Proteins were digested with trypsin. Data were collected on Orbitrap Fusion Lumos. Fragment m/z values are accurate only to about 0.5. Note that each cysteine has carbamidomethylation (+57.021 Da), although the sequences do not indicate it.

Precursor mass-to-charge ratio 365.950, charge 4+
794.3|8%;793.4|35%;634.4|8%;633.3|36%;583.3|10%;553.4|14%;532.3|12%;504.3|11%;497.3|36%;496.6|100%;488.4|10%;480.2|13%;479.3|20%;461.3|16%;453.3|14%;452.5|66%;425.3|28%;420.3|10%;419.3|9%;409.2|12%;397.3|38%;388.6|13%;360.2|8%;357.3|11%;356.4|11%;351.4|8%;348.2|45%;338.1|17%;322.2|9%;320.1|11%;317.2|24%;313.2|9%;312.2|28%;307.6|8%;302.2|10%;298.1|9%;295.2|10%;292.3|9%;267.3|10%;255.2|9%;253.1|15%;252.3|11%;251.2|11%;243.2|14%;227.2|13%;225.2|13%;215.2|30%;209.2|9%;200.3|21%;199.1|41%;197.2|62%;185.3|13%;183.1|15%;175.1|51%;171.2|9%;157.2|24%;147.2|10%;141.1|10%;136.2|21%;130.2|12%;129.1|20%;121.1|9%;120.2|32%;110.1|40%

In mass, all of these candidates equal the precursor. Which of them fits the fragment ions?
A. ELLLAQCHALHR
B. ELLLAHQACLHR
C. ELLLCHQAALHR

A

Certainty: confident
Peaks accounted for: 496.6 y8++ or y4, 175.1 y1, 110.1 H immonium, 397.3 y6++, 633.3 y5, 793.4 y6, 215.2 a2, 312.2 y2, 425.3 y3, 479.3 y4-NH3, 461.3 y7++, 553.4 y9++, 243.2 b2, 225.2 b2-H2O, 295.2 y2-NH3, 634.4 y5 iso1, 794.3 y6 iso1